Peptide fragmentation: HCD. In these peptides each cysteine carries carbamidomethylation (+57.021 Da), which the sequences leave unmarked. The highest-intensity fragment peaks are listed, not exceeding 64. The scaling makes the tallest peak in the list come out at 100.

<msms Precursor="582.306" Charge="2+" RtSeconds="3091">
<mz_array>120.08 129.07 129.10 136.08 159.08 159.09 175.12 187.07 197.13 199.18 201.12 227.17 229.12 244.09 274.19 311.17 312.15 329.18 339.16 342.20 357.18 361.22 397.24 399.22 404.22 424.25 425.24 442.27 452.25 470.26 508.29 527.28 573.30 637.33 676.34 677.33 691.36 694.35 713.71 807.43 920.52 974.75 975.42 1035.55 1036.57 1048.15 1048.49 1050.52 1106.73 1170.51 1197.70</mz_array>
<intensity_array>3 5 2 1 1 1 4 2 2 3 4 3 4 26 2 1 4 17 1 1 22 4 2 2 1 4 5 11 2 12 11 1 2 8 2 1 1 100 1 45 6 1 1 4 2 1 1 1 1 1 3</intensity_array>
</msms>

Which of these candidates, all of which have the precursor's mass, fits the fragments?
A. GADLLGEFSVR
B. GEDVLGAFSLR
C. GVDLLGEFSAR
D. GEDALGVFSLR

The peptide is GADLLGEFSVR (A). Count of matched b and y ions: 15 for A, 2 for B, 1 for C and 2 for D.

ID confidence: 99%
Fragment matches:
120.08  F immonium
129.07  b2
159.08  int AD-CO
175.12  y1
187.07  int AD
199.18  int LL-CO
201.12  int DL-CO
227.17  int LL
229.12  int DL
244.09  b3
274.19  y2
329.18  a4
339.16  b4-H2O
342.20  int DLL
357.18  b4
361.22  y3
399.22  int DLLG
404.22  y7++
442.27  a5
452.25  b5-H2O
470.26  b5
508.29  y4
527.28  b6
573.30  precursor-H2O++
637.33  y5
676.34  y6-H2O
677.33  y6-NH3
694.35  y6
807.43  y7
920.52  y8
1035.55  y9